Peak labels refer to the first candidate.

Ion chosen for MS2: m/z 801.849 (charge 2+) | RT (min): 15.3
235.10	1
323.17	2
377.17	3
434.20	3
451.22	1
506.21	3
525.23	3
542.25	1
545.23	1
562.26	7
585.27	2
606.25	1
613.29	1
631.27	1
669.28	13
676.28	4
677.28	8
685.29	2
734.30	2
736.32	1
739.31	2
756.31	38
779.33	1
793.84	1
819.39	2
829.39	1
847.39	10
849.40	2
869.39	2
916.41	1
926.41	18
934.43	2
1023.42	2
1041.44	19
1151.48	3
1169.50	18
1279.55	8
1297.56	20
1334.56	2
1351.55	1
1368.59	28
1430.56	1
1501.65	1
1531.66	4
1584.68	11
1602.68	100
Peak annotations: y3 (377.17) | y4 (506.21) | y5 (669.28) | y6 (756.31) | y7 (869.39) | y8 (926.41) | y9 (1041.44) | y10 (1169.50) | y11 (1297.56) | y12 (1368.59) | y13 (1531.66) | b2 (235.10) | b4 (434.20) | b5 (562.26) | b6 (677.28) | b7 (734.30) | b8 (847.39) | b9 (934.43) | y9-H2O (1023.42) | y10-H2O (1151.48) | y11-H2O (1279.55) | y12-NH3 (1351.55) | y12-NH3²⁺ (676.28) | b5-NH3 (545.23) | b8-H2O (829.39) | b9-H2O (916.41) | a8 (819.39) | p (1602.68)
Peptide: AYAQQDGISYESDR
Confidence: firm, 99%
Formula: C67H99N19O27
Cleavages seen: 11 of 13
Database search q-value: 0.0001
Observed mass: 1601.683 Da
Cleavage: one end was not made by the enzyme

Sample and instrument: The sample originates from Periconia digitata. Sample conditions: strain: Y3 (CNCM I-4278); material: mycelium. For digestion, trypsin was used. The peptides were measured on timsTOF Pro.